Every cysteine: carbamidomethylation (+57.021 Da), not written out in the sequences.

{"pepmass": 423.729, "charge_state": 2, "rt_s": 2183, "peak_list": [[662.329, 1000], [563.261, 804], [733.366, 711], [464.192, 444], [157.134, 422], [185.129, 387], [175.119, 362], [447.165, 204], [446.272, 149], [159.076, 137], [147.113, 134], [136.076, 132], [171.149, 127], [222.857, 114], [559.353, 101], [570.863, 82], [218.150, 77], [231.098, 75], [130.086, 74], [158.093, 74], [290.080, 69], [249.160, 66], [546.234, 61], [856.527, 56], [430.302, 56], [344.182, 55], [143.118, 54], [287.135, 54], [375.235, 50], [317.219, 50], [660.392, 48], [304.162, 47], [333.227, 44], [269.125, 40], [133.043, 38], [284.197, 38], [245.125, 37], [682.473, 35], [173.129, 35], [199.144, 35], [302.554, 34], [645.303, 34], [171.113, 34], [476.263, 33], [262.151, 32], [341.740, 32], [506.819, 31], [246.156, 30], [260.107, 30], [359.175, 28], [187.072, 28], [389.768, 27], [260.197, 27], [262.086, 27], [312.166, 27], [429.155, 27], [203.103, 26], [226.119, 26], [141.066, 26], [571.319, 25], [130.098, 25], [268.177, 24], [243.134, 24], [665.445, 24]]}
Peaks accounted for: 175.119 (y1 +R), 304.162 (y2 +E), 464.192 (y3 +C), 563.261 (y4 +V), 662.329 (y5 +V), 733.366 (y6 +A), 185.129 (b2 +LA), 284.197 (b3 +V), 158.093 (y1-NH3), 287.135 (y2-NH3), 447.165 (y3-NH3), 546.234 (y4-NH3), 645.303 (y5-NH3), 157.134 (a2), 143.118 (AV-CO internal), 171.113 (AV internal), 171.149 (VV-CO internal), 199.144 (VV internal), 260.107 (VC internal), 262.086 (CE-CO internal), 290.080 (CE internal), 359.175 (VVC internal), 133.043 (immonium C(cam))
Best hit: LAVVCER (99%)
Modified residues: only the fixed ones
Molecular formula: C35H63N11O11S
Monoisotopic mass: 845.4429 Da
Intensity explained: 70%
Bond coverage: 6 of 6

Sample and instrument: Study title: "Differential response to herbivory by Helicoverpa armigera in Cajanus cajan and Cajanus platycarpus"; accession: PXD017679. The sample originates from Cajanus cajan. Recorded for this sample: material: leaf. The digestion used trypsin. Data acquired on Q Exactive HF.